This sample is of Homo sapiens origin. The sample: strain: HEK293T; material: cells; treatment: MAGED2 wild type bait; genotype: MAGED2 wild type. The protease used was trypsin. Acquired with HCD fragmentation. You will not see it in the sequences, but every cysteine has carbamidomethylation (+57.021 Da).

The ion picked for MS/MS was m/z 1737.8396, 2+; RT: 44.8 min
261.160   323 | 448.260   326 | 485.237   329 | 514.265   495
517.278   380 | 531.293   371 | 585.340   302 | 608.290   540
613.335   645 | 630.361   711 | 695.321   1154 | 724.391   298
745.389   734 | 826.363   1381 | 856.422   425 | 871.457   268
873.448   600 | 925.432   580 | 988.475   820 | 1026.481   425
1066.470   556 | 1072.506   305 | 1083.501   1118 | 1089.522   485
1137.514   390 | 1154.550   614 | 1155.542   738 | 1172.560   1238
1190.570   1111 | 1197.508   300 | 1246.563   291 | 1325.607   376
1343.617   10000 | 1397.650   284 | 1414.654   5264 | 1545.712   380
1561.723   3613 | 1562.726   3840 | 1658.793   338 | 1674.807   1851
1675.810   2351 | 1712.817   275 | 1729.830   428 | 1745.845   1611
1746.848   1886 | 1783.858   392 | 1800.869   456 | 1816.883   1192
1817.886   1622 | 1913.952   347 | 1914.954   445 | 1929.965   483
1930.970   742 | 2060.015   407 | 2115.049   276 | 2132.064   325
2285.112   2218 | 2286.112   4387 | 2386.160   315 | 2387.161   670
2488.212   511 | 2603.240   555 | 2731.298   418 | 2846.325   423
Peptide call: IFVGNVDGADTTPEELAALFAPYGTVMSCAVMK
Match probability: 99%
Modified residues: only the fixed ones
Formula: C154H240N36O49S3
Calculated mass: 3473.6557 Da
Mass error: +2.6 ppm
Explained intensity: 89%
Bonds covered: 23 of 32
From protein: RNA-binding protein 14 (RBM14, Q96PK6)
Position in protein: 3-35
Residues whose order the peaks leave open: I1-F2, V3-N5, G8-A9, P13-E15, A30-K33
Labelled peaks: 261.160 b2, 448.260 y4, 514.265 b5-NH3, 531.293 b5, 608.290 y5, 613.335 b6-NH3, 630.361 b6, 695.321 y6, 745.389 b7, 826.363 y7, 856.422 b9-NH3, 873.448 b9, 925.432 y8, 988.475 b10, 1026.481 y9, 1066.470 y10-NH3, 1083.501 y10, 1089.522 b11, 1172.560 b12-H2O, 1190.570 b12, 1246.563 y11, 1325.607 y12-H2O, 1343.617 y12, 1414.654 y13, 1545.712 b15, 1561.723 y14, 1562.726 y14 iso1, 1658.793 b16, 1674.807 y15, 1675.810 y15 iso1, 1712.817 b17-NH3, 1729.830 b17, 1745.845 y16, 1746.848 y16 iso1, 1800.869 b18, 1816.883 y17, 1817.886 y17 iso1, 1913.952 b19, 1914.954 b19 iso1, 1929.965 y18, 1930.970 y18 iso1, 2132.064 b21, 2285.112 y21, 2286.112 y21 iso1, 2386.160 y22, 2387.161 y22 iso1